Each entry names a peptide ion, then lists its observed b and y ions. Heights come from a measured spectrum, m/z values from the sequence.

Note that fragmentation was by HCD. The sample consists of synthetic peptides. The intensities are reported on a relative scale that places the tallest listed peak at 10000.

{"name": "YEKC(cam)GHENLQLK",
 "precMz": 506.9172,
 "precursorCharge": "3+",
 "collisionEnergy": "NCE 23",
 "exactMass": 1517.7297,
 "msms": [[147.113,900,"y1"],[260.197,400,"y2"],[293.113,2200,"b2"],[388.163,1500,"b6(2+)"],[388.255,100,"y3"],[441.246,300,"y7(2+)"],[452.685,1000,"b7(2+)"],[469.756,300,"y8(2+)"],[509.706,400,"b8(2+)"],[549.772,2100,"y9(2+)"],[566.248,400,"b9(2+)"],[613.819,10000,"y10(2+)"],[615.382,900,"y5"],[630.277,1600,"b10(2+)"],[678.340,3401,"y11(2+)"],[686.819,1600,"b11(2+)"],[744.425,1200,"y6"],[775.319,100,"b6"]]}

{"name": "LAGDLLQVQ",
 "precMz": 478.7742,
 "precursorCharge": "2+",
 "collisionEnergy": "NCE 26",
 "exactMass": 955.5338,
 "msms": [[147.076,10000,"y1"],[185.128,1200,"b2"],[242.150,800,"b3"],[246.145,5698,"y2"],[357.177,2100,"b4"],[374.203,1100,"y3"],[470.261,3101,"b5"],[487.287,600,"y4"],[583.345,1801,"b6"],[600.372,500,"y5"],[711.404,2800,"b7"],[810.472,1100,"b8"]]}

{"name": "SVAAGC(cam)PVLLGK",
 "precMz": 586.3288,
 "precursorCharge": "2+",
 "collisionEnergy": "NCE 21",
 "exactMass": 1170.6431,
 "msms": [[147.113,100,"y1"],[187.108,5601,"b2"],[204.134,2700,"y2"],[258.145,4600,"b3"],[317.218,1000,"y3"],[329.182,2600,"b4"],[386.203,600,"b5"],[422.241,400,"y8(2+)"],[430.302,600,"y4"],[457.760,500,"y9(2+)"],[493.279,10000,"y10(2+)"],[542.813,300,"y11(2+)"],[546.234,600,"b6"],[626.424,2700,"y6"],[742.355,200,"b8"],[786.454,1300,"y7"],[843.476,5098,"y8"],[855.439,400,"b9"],[914.513,3101,"y9"],[968.523,800,"b10"],[985.550,6001,"y10"]]}

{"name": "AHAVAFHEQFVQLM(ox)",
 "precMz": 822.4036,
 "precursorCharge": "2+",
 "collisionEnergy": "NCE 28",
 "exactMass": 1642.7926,
 "msms": [[166.053,7100,"y1"],[209.103,6899,"b2"],[279.137,10000,"y2"],[280.140,5400,"b3"],[379.209,1600,"b4"],[407.196,2600,"y3"],[432.212,200,"b8(2+)"],[450.246,1300,"b5"],[496.241,2500,"b9(2+)"],[506.264,800,"y4"],[569.775,5498,"b10(2+)"],[597.314,1400,"b6"],[619.309,4500,"b11(2+)"],[653.333,300,"y5"],[683.339,6299,"b12(2+)"],[718.356,500,"y12(2+)"],[734.373,1100,"b7"],[739.881,1400,"b13(2+)"],[863.416,1200,"b8"],[991.474,1899,"b9"],[1047.493,400,"y8"],[1138.543,2900,"b10"],[1194.561,300,"y9"],[1237.611,4800,"b11"],[1265.598,300,"y10"],[1364.667,300,"y11"],[1365.670,3000,"b12"],[1435.704,800,"y12"],[1478.754,500,"b13"]]}

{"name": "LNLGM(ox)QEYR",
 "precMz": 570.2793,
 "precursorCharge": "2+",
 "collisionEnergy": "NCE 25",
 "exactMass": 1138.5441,
 "msms": [[175.119,900,"y1"],[228.134,10000,"b2"],[338.182,1600,"y2"],[341.218,1600,"b3"],[371.663,500,"y5(2+)"],[398.240,200,"b4"],[400.174,300,"y6(2+)"],[456.716,4500,"y7(2+)"],[467.225,900,"y3"],[513.737,2500,"y8(2+)"],[545.275,300,"b5"],[595.283,2000,"y4"],[742.319,1600,"y5"],[799.340,9600,"y6"],[802.376,300,"b7"],[912.424,7002,"y7"],[1026.467,1400,"y8"]]}

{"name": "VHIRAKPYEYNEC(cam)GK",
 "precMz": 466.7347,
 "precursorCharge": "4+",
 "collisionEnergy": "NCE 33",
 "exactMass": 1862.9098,
 "msms": [[147.113,2400,"y1"],[204.134,5400,"y2"],[237.135,8501,"b2"],[247.107,1100,"y4(2+)"],[322.527,300,"b8(3+)"],[353.230,700,"b6(2+)"],[364.165,9302,"y3"],[365.542,800,"b9(3+)"],[385.661,500,"y6(2+)"],[401.756,600,"b7(2+)"],[419.896,600,"b10(3+)"],[457.910,400,"b11(3+)"],[483.288,1600,"b8(2+)"],[493.208,5898,"y4"],[506.320,500,"b4"],[543.268,1400,"y13(3+)"],[547.809,4700,"b9(2+)"],[577.357,500,"b5"],[588.954,5498,"y14(3+)"],[607.250,10000,"y5"],[629.341,1400,"b10(2+)"],[686.362,800,"b11(2+)"],[705.452,1899,"b6"],[750.883,400,"b12(2+)"],[770.314,4099,"y6"],[899.356,700,"y7"],[1062.420,400,"y8"]]}

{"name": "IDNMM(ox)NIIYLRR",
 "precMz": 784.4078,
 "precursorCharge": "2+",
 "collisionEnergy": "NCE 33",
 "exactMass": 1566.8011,
 "msms": [[175.119,10000,"y1"],[229.118,2222,"b2"],[343.161,5278,"b3"],[444.304,555,"y3"],[474.202,555,"b4"],[474.293,1389,"y7(2+)"],[607.367,1111,"y4"],[621.237,555,"b5"],[670.352,7222,"y10(2+)"],[720.452,1666,"y5"],[727.866,555,"y11(2+)"],[833.536,833,"y6"],[947.578,833,"y7"],[1393.697,833,"b11"]]}

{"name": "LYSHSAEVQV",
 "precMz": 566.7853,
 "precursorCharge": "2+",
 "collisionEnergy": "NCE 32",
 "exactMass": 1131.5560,
 "msms": [[118.086,1300,"y1"],[246.145,1100,"y2"],[394.682,900,"b7(2+)"],[444.217,200,"b8(2+)"],[501.246,800,"b4"],[588.278,1100,"b5"],[659.315,1000,"b6"],[788.357,10000,"b7"],[856.416,300,"y8"],[887.426,4600,"b8"],[1015.484,900,"b9"]]}